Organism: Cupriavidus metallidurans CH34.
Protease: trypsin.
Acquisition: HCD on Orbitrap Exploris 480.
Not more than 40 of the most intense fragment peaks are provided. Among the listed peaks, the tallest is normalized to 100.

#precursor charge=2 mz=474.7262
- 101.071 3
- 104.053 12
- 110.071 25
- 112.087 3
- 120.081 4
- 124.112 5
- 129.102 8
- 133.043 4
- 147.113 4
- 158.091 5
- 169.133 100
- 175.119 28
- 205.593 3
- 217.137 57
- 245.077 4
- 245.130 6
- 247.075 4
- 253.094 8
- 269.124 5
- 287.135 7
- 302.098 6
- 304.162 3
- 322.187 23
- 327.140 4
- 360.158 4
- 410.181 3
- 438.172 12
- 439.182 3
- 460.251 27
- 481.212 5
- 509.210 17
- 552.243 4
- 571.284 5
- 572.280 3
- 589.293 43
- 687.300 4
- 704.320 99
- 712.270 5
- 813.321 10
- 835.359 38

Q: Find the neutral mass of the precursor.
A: The value is 947.438 Da, the product of (m/z − 1.00728) and 2.

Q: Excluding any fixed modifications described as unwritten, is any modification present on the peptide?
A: No modification to report.

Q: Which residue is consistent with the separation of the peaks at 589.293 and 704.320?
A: That is a gap of 115.027, so it matches aspartate (D) (residue mass 115.027).

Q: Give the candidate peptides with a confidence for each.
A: LMDEGVER
How sure: secure
Next best: none

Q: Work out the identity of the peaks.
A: 175.119 y1, 304.162 y2, 460.251 y4, 589.293 y5, 704.320 y6, 835.359 y7, 245.130 b2, 360.158 b3, 158.091 y1-NH3, 287.135 y2-NH3, 571.284 y5-H2O, 217.137 a2, 245.077 int DE, 247.075 int MD, 302.098 int DEG, 104.053 Imm-M, 112.087 Imm-R-NH3
Apparently also in the isolation window: HDGQAVTC[Carbamidomethyl]DDFR (3+, m/z 474.20): 253.094 b2, 322.187 y2, 438.172 b4, 509.210 b5, 552.243 y4, 712.270 y5, 813.321 y6